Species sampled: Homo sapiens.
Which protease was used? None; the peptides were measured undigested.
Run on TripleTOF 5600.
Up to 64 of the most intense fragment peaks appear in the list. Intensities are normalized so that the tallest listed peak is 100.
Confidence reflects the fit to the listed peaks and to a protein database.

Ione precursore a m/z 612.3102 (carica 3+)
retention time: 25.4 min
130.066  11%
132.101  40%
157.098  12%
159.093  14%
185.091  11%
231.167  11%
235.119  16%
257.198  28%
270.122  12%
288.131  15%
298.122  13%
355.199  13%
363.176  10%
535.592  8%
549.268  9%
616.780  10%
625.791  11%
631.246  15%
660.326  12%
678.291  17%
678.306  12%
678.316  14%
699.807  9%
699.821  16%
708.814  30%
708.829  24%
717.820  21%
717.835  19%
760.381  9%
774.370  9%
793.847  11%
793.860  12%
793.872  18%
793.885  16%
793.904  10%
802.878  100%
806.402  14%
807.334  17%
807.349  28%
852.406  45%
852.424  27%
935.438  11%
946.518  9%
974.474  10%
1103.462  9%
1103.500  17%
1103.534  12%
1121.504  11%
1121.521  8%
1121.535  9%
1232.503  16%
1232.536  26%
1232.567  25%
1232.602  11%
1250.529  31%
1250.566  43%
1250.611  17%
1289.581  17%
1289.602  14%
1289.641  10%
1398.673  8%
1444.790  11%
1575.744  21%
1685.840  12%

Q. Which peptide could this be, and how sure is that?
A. EWKPHGAWEEPSLGVL
Confidence: near certain, 99%
Could also be: none found

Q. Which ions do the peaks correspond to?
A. 132.10: y1; 157.10: GV internal; 159.09: immonium W; 185.09: PS internal; 231.17: y2; 235.12: PH internal; 288.13: a2; 298.12: b2-18; 355.20: PSLG internal; 363.18: PHGA internal; 616.78: b10-18^2; 625.79: b10^2; 660.33: b5-18; 678.29: PHGAWE internal; 678.32: b5; 708.81: b12-18^2; 717.82: b12^2; 760.38: y14^2; 774.37: b13^2; 793.87: b14-18^2; 802.88: b14^2; 806.40: b7; 852.41: b15^2; 974.47: b8-18; 1103.50: b9-18; 1121.52: b9; 1232.54: b10-18; 1250.57: b10; 1685.84: b15-18

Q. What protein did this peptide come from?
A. B-cell receptor CD22 (CD22, P20273), residues 455 to 470.